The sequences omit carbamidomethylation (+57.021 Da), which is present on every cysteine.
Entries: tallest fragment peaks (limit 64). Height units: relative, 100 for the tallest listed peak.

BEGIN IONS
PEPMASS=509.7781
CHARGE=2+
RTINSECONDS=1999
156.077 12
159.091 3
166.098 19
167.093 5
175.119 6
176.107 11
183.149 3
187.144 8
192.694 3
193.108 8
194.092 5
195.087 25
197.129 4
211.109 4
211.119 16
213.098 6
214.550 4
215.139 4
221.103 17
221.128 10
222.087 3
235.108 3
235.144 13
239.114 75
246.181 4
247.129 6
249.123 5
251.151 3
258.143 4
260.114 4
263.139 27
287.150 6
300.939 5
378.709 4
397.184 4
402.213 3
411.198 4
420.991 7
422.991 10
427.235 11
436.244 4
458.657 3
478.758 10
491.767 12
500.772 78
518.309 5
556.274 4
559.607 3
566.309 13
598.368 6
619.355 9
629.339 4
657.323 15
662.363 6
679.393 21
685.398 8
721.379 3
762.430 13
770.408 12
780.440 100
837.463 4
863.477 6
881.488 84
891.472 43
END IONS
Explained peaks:
y6 780.440
y7 881.488
p-H2O 2+ 500.772
b2 239.114
y2 263.139
y5 679.393
b2-H2O 221.103
a2 211.119
y4 566.309
y6-H2O 762.430
b7 2+ 427.235
TI-CO internal 187.144
y7-H2O 863.477
y5-NH3 662.363
TIFR internal 518.309
TI internal 215.139
TI-H2O internal 197.129
b6 2+ 378.709
y3-NH3 402.213
Matches:
* HTTIFRPF	very high
Modified residues: none
Chemical formula: C49H71N13O11
Monoisotopic mass: 1017.5396 Da
Precursor mass error: +2.0 ppm
Bonds covered: 6 of 7
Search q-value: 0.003
Measured neutral mass: 1017.542 Da
Residues whose order the peaks leave open: F5-R6

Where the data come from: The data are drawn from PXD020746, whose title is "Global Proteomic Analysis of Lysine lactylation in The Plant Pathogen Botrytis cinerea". Sample details: organism: Botrytis cinerea; strain: B05.10; material: mycelium; genotype: wild type; medium: YEPD; extract: anti-lactyllysine enriched tryptic peptides. Proteins were cut into peptides with trypsin. Instrument: Q Exactive HF (fragmentation by HCD).